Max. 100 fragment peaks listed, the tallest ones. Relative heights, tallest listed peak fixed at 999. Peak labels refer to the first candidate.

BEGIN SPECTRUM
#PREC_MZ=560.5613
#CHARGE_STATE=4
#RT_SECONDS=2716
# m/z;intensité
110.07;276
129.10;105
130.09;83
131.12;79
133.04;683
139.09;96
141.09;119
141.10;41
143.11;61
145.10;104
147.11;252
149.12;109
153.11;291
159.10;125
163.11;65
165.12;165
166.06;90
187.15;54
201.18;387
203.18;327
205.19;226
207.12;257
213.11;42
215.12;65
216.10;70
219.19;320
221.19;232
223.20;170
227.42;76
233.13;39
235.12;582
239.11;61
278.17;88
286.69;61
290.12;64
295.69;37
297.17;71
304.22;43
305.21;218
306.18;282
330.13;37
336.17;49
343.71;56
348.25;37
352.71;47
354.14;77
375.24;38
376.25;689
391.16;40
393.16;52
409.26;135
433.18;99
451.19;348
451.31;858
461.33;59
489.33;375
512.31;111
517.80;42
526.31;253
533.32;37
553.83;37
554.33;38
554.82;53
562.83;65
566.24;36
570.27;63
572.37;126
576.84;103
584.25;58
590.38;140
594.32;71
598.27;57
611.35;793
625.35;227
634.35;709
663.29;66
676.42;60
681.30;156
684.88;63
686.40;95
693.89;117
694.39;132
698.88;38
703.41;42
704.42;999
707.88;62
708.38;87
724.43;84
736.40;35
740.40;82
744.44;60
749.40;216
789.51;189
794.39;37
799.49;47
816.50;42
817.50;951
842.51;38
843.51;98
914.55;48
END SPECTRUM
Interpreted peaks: imm. H at 110.07; imm. C(cam) at 133.04; internal-PH-CO at 207.12; internal-TN at 216.10; internal-PH at 235.12; internal-HT at 239.11; intact tag at 305.21; y2++ at 306.18; internal-PHT at 336.17; a1 at 348.25; internal-HTD at 354.14; b1 at 376.25; internal-PHTD at 451.19; y1 at 451.31; a2 at 461.33; b2 at 489.33; b7-NH3++ at 517.80; b7++ at 526.31; b3-H2O at 572.37; b8++ at 576.84; b3 at 590.38; y2-NH3 at 594.32; y2 at 611.35; b9-H2O++ at 625.35; b9++ at 634.35; b4-H2O at 686.40; b10-H2O++ at 698.88; b4 at 704.42; b10++ at 707.88; b10++ isotope at 708.38; y3 at 724.43; b11-H2O++ at 749.40; a5 at 789.51; b5-H2O at 799.49; b5 at 817.50; b6 at 914.55
Proposed peptide: (+304.21)-ALTNLPHTDFTLC(+57.02)K(+304.21), probability 99%
Mods: an iTRAQ 8-plex tag on the N-terminus, carbamidomethylation on C13 and an iTRAQ 8-plex tag on K14 | Formula: C86[13C]14H163N25[15N]2O28S | Theoretical neutral mass: 2238.2292 Da | Error: -5.8 ppm | Explained intensity: 62% | Cleavages seen: 13 of 13 | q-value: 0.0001 | Neutral mass: 2238.216 Da

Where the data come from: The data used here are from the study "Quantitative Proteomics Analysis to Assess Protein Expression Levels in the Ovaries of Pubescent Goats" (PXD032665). Material from Capra hircus was analysed. Recorded for this sample: strain: Anhui white goat; material: ovary; itraq mix: prepubertal and pubertal ovaries. Protease used: trypsin. What were the spectra measured on? Q Exactive HF.